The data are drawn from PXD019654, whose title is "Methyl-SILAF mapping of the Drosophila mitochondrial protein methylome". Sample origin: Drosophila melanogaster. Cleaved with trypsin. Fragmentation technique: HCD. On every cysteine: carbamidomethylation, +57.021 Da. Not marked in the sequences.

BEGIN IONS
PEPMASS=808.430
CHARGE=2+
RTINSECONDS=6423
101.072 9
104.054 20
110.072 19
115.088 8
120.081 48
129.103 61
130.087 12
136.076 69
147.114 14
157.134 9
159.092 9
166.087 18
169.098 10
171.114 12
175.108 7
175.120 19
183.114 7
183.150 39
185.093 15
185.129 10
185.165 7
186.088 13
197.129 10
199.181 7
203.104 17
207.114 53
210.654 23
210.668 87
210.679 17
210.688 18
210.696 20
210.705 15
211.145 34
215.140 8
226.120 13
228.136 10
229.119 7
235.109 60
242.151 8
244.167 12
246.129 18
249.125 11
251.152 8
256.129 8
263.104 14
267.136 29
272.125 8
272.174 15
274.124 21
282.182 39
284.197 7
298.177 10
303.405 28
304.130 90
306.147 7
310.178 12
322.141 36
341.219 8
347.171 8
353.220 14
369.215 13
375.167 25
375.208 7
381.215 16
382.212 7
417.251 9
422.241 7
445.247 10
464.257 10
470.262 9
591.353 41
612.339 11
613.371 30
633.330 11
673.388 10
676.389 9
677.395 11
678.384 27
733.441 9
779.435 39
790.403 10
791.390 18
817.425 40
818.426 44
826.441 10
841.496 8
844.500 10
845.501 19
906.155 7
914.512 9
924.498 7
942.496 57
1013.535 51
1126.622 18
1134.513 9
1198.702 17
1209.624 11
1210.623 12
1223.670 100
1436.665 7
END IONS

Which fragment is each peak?
147.114: y_1 +K, 310.178: y_2 +Y, 381.215: y_3 +A, 591.353: y_5 +PL, 678.384: y_6 +S, 779.435: y_7 +T, 942.496: y_8 +Y, 1013.535: y_9 +A, 1126.622: y_10 +L, 1223.670: y_11 +P, 612.339: y_11²⁺, 235.109: b_2 +AY, 322.141: b_3 +S, 129.103: y_1-H2O, 130.087: y_1-NH3, 304.130: b_3-H2O, 375.167: b_4-H2O, 207.114: a_2, 256.129: int. SAP, 282.182: int. APL, 298.177: int. SPL, 353.220: int. APLA, 369.215: int. SAPL, 445.247: int. PLAY, 633.330: int. PLAYTS, 136.076: immonium Y

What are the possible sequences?
AYSAPLAYTSPLAYK
Est. probability: 99%

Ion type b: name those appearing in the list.
b2 and b3.

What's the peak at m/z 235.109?
The ion b_2 accounts for m/z 235.109: the first 2 residues (AY), charge 1+.

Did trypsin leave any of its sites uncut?
None.